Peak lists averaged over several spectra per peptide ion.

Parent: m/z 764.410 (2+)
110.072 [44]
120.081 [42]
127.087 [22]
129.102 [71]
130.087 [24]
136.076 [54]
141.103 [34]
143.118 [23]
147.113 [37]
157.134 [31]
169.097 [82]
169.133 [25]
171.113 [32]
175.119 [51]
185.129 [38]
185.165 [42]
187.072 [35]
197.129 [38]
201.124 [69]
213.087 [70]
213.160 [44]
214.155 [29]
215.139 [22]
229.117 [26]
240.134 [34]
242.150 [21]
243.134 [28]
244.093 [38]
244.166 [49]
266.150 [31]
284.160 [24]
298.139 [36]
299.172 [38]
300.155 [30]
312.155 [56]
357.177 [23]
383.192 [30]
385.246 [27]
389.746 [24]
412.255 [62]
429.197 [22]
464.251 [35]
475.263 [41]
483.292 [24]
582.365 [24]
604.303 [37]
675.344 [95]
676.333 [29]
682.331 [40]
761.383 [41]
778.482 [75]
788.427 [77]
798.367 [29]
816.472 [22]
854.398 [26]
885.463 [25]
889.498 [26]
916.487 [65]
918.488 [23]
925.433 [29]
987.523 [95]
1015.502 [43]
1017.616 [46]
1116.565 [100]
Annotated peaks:
175.119  y1
475.263  y4
604.303  y5
675.344  y6
788.427  y7
916.487  y8
987.523  y9
1116.565  y10
185.129  b2
299.172  b3
412.255  b4
157.134  a2
357.177  internal NLE
Putative IDs:
#1 (+14.02)-VANLEAQLAEAQTR (0.99)
Backbone bonds with an ion: 10 of 13 | Taxon: Escherichia coli

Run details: Sample: Escherichia coli. Tandem mass spectra were obtained by HCD.